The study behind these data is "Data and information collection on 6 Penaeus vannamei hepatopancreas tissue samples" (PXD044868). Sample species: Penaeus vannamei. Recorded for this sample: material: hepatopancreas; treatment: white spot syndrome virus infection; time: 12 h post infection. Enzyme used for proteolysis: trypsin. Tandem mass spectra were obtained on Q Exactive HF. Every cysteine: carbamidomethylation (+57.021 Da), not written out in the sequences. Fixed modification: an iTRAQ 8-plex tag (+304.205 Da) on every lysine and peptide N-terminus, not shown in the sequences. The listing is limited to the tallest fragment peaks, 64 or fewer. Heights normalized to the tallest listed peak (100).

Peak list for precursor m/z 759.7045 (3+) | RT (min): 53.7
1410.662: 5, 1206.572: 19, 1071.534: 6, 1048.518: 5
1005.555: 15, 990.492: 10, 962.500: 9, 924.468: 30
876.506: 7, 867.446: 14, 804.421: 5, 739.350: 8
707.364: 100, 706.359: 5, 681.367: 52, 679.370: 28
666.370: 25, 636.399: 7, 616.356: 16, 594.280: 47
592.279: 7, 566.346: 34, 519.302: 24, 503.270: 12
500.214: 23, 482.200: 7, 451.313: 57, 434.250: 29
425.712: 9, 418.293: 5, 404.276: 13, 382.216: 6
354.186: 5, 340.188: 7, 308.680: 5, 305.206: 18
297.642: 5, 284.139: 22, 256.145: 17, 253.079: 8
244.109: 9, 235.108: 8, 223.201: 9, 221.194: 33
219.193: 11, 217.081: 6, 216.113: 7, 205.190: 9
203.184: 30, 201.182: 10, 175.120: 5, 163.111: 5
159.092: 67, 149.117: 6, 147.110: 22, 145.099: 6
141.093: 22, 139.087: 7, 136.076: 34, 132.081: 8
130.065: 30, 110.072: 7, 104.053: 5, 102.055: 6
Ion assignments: 707.364 [b3]; 159.092 [imm. W]; 451.313 [y1]; 681.367 [y3]; 594.280 [b2]; 566.346 [y2]; 924.468 [y5]; 434.250 [b1]; 679.370 [a3]; 500.214 [internal-PWTD]; 284.139 [internal-PW]; 1206.572 [b7]; 256.145 [internal-PW-CO]; 867.446 [y4]; 990.492 [b5]; 425.712 [y4-NH3^2]; 962.500 [a5]; 244.109 [internal-GW]; 216.113 [internal-GW-CO]; 102.055 [imm. E]; 217.081 [internal-TD]; 1071.534 [y6]; 1410.662 [b9]; 804.421 [b4]
Match: ECLPWTDFGWDDK (confidence 0.99)
PTMs: only the fixed ones
Theoretical neutral mass: 2276.1033 Da
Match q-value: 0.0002
Neutral mass: 2276.092 Da